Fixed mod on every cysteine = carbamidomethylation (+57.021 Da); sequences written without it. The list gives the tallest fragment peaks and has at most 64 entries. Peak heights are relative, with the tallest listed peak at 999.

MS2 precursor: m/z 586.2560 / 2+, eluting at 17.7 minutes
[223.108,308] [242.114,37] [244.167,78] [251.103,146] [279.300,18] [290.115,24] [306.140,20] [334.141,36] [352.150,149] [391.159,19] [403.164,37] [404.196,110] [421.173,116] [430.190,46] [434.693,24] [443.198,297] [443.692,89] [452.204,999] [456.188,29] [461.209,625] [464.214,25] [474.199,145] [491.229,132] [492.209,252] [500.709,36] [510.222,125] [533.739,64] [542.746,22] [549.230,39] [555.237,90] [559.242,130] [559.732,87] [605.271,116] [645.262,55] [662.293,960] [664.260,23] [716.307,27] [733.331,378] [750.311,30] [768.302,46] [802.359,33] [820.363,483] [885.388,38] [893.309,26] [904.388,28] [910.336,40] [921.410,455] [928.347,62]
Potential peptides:
#1 SYTSAGNSCPK [99%]
PTMs: only the fixed ones
Chemical formula: C47H74N14O19S
Error: -0.1 ppm
Backbone bonds with an ion: 9 of 10
Protein's organism: Plasmodium falciparum
Termini: one end was not made by the enzyme
Stretches of unproven order: P10-K11
Ions assigned: a2 223.108; y2 244.167; b2 251.103; b3-H2O 334.141; b3 352.150; y3 404.196; b4-H2O 421.173; y9-H2O++ 452.204; y9++ 461.209; y4-NH3 474.199; y4 491.229; b5-H2O 492.209; b5 510.222; y10-H2O++ 533.739; y10++ 542.746; b6-H2O 549.230; y5 605.271; y6-NH3 645.262; y6 662.293; b7-NH3 664.260; y7-NH3 716.307; y7 733.331; b8-H2O 750.311; y8-H2O 802.359; y8 820.363; y9-NH3 904.388; b9-H2O 910.336; y9 921.410; b9 928.347

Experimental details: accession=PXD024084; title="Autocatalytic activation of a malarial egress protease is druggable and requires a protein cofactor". The specimen is from Plasmodium falciparum 3D7. Schizont lysates were immunoprecipitated with anti-HA magnetic beads, separated by SDS-PAGE, and Coomassie bands were excised and digested in-gel with trypsin. Nano-LC on a C18 EasySpray column, DDA on an Orbitrap Fusion Lumos. Recorded for this sample: material: schizonts (in human erythrocytes); extract: anti-HA immunoprecipitate, SDS-PAGE gel band; fraction: gel band G. The proteins underwent trypsin digestion. Acquired on Orbitrap Fusion Lumos with CID.